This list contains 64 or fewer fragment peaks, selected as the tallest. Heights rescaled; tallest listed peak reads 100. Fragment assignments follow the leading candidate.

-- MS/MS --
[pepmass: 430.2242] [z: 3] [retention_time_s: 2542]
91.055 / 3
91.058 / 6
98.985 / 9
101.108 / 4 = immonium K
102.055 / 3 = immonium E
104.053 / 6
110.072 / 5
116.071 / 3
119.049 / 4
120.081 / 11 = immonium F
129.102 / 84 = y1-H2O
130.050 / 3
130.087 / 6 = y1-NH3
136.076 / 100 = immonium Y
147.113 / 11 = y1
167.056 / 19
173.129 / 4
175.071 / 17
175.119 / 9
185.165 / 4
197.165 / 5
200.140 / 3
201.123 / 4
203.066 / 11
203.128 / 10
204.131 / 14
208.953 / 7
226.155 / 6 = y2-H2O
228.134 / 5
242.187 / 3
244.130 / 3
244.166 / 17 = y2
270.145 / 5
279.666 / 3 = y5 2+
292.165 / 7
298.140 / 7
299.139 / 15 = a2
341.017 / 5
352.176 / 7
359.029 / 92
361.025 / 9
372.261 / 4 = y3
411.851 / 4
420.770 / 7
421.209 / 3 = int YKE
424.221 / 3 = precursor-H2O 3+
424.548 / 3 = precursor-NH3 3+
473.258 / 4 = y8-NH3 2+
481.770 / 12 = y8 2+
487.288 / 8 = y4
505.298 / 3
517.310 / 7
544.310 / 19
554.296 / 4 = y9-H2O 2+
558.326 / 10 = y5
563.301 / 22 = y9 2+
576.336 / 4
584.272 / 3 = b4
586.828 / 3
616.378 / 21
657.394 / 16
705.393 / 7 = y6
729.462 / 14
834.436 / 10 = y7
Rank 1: YYKEFADKPK
Estimated confidence: 99%
Modified residues: none | Molecular formula: C62H89N13O17 | Theoretical neutral mass: 1287.6499 Da | Explained intensity: 48% | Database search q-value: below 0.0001 | Observed mass: 1287.651 Da

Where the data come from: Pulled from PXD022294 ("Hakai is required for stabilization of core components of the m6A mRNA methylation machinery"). The sample analysed here came from Drosophila melanogaster. Experimental condition: strain: S2R+; material: cells; genotype: control knockdown (lacZ dsRNA). Protein digestion was performed with trypsin. Tandem mass spectra were obtained on Q Exactive Plus by means of HCD fragmentation.